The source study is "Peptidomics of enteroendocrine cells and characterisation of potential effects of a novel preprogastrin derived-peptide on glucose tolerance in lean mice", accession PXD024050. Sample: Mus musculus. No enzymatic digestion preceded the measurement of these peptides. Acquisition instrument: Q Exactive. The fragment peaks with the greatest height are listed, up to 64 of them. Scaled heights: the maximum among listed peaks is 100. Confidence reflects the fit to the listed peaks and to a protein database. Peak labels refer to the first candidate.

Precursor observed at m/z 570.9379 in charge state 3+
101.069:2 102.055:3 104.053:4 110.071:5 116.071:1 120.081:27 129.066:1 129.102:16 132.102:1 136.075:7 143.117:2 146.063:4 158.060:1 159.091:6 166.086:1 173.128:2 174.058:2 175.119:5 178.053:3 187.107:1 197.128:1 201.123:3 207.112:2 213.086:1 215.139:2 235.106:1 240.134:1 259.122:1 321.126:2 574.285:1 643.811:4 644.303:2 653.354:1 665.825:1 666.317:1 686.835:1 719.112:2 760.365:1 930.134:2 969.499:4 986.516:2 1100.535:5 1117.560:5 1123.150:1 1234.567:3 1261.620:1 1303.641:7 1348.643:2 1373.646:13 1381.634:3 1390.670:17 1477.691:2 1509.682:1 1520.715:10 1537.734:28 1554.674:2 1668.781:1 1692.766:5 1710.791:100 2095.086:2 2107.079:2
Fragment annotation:
175.119,y1
986.516,y9
1117.560,y10
1303.641,y11
1390.670,y12
1537.734,y13
174.058,b1
321.126,b2
969.499,y9-NH3
1100.535,y10-NH3
643.811,y11-NH3++
1373.646,y12-NH3
686.835,y12-H2O++
1520.715,y13-NH3
760.365,y13-H2O++
146.063,a1
1710.791,parent
129.066,internal-AG
207.112,internal-FS-CO
235.106,internal-FS
102.055,immonium E
104.053,immonium M
120.081,immonium F
159.091,immonium W
Ranked matches:
1) (+42.01)-MFSWMGRQAGGRER | probable, 90%
Modified residues: acetylation on the N-terminus; Elemental formula: C72H111N25O20S2; Monoisotopic mass: 1709.7879 Da; Error: +2.3 ppm; Intensity explained: 74%; Bonds covered: 6 of 13; Source protein: EH domain-containing protein 4 (Ehd4, Q9EQP2); Location: 1-14; Organism: Mus musculus; Neutral mass: 1709.792 Da